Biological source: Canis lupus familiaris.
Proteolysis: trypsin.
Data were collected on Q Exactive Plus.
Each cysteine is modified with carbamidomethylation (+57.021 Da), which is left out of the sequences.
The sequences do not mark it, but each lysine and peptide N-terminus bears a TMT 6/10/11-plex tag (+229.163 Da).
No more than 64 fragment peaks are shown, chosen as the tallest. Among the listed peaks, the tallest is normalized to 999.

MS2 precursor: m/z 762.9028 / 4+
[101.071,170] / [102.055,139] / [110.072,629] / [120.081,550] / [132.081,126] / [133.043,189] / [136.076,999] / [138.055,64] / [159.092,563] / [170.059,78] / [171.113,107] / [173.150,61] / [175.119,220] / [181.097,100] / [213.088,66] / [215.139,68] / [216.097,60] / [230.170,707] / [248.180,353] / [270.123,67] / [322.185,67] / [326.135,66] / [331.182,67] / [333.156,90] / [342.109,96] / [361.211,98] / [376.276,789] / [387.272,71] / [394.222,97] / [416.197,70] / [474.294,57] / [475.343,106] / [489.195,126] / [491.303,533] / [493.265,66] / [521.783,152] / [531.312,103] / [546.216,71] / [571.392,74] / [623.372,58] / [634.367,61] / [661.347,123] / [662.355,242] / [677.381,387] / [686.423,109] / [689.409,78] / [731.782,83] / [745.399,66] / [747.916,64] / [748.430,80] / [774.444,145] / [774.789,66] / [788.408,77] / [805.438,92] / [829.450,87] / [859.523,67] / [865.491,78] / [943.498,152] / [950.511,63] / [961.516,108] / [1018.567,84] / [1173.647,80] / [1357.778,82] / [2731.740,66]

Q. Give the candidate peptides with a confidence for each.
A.
1) MIGMTPTVIALHYLDQTEQWDK - very high

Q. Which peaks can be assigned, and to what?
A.
y1 376.276
y2 491.303
y3 677.381
y4 805.438
b1 361.211
b2 474.294
b3 531.312
b4 662.355
b7 961.516
b9 1173.647
b11 1357.778
b12++ 747.916
b13++ 829.450
b15++ 943.498
y4-NH3 788.408
y4-H2O++ 394.222
b5-H2O 745.399
internal IG 171.113
internal ALH 322.185
Q immonium 101.071
E immonium 102.055
H immonium 110.072
Y immonium 136.076
W immonium 159.092
tag ion 230.170

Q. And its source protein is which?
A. Complement C3 (C3, A0A8C0NYP3), residues 1065 to 1086.

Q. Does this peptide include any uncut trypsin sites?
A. None.

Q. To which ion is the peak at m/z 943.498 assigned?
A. The m/z 943.498 peak is b15++, meaning the first 15 residues (MIGMTPTVIALHYLD), charge 2+.

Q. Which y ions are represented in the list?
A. y1, y2, y3 and y4.